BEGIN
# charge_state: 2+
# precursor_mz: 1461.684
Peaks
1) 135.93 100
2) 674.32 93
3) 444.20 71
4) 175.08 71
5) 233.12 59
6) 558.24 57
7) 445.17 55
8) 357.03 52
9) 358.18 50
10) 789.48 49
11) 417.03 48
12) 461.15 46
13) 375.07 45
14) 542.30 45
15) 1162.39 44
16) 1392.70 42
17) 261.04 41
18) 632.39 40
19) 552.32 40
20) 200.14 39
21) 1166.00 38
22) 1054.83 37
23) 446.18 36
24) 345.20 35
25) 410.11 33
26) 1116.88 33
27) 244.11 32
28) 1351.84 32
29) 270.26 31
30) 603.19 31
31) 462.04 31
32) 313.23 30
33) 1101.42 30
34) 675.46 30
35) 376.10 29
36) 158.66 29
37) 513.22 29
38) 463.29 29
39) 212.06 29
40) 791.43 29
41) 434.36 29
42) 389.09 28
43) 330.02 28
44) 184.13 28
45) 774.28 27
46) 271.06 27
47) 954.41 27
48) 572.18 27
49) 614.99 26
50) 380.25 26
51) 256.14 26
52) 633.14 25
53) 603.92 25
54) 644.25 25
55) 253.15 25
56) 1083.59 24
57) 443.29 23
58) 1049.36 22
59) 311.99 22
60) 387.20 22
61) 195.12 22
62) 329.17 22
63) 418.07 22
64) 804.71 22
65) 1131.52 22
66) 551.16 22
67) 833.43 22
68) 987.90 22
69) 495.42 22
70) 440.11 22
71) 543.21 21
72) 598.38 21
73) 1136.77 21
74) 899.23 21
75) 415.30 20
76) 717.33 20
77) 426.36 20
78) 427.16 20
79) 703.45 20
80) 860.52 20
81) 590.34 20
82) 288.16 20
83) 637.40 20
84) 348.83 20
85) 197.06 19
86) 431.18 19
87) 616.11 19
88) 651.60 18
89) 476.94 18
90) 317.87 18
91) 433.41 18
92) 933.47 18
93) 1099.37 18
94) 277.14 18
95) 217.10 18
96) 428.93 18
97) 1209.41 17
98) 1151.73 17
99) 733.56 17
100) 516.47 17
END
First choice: NPYSLGASPAGPAFGGSPASSMEDASEVIR [99%]
Calculated monoisotopic mass: 2921.3502 Da
Bonds covered: 13 of 29
Source protein: Kinesin-like protein KIF21B (Kif21b, F1M5N7)
Location: 514-543
Species: Rattus norvegicus
Residues the ladder does not order: N1-P2, S4-G6, S8-G11, P12-S21, M22-E23
Explained peaks: 135.93: imm. Y, 175.08: y1, 184.13: a2, 195.12: b2-NH3, 212.06: b2, 270.26: y2-H2O, 288.16: y2, 357.03: b3-H2O, 375.07: b3, 387.20: y3, 444.20: b4-H2O, 516.47: y4, 558.24: b5-NH3, 603.19: y5, 632.39: b6, 674.32: y6, 675.46: y6 isotope, 703.45: b7, 789.48: y7, 954.41: y19²⁺, 1049.36: y9

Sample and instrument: Organism of origin: Rattus norvegicus. Sample details: material: cortical neuron lysate; time: 7 days in vitro; extract: GST-14-3-3 epsilon pull-down. Digestion: trypsin. Data acquired on Orbitrap Fusion. Fragments were measured at unit resolution, so match them within 0.5 m/z.